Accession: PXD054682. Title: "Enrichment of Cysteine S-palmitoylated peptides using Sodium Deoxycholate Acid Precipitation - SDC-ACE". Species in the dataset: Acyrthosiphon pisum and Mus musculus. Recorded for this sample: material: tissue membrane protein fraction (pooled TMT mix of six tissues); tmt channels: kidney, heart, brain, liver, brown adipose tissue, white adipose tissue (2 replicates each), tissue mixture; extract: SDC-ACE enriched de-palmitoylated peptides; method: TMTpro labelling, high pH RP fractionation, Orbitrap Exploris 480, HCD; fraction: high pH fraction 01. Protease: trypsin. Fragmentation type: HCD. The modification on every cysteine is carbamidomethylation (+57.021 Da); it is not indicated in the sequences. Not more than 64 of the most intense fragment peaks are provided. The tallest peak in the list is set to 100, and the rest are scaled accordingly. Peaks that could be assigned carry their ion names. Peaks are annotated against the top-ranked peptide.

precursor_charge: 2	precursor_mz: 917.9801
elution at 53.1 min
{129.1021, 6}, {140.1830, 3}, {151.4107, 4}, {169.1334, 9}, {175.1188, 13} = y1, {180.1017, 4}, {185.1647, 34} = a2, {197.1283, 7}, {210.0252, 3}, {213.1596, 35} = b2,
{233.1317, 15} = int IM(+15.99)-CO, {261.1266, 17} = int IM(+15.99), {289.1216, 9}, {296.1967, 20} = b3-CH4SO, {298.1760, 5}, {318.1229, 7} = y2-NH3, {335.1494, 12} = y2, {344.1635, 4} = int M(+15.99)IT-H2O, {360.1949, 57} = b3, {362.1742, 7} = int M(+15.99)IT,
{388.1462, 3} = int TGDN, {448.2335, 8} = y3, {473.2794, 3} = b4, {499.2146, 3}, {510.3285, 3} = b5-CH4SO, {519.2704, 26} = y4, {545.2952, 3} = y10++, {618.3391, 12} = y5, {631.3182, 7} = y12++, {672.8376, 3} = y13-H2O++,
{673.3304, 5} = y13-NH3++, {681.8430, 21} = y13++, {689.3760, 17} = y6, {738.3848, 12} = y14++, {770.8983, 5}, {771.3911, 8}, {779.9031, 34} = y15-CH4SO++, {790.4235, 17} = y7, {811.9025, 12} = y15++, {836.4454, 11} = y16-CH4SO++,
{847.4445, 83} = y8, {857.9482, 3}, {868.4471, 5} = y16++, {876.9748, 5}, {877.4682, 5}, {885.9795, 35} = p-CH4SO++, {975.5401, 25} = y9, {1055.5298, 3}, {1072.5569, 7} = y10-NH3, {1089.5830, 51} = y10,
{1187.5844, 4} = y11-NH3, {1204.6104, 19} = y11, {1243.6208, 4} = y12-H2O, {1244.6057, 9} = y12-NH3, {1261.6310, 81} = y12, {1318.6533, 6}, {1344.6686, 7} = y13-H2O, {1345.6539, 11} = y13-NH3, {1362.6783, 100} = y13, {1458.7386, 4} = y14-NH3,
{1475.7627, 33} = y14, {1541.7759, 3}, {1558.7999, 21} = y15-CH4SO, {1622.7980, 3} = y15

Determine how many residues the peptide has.
Number of residues: 17.

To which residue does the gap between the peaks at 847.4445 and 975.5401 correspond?
With a residue mass of 128.0950, lysine (K) matches the gap of 128.0956.

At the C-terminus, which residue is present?
Arginine (R)

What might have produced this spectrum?
VIM(+15.99)ITGDNKGTAVAICR
Confidence in the match: confident, 99%

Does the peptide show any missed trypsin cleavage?
Uncut after K9; total 1.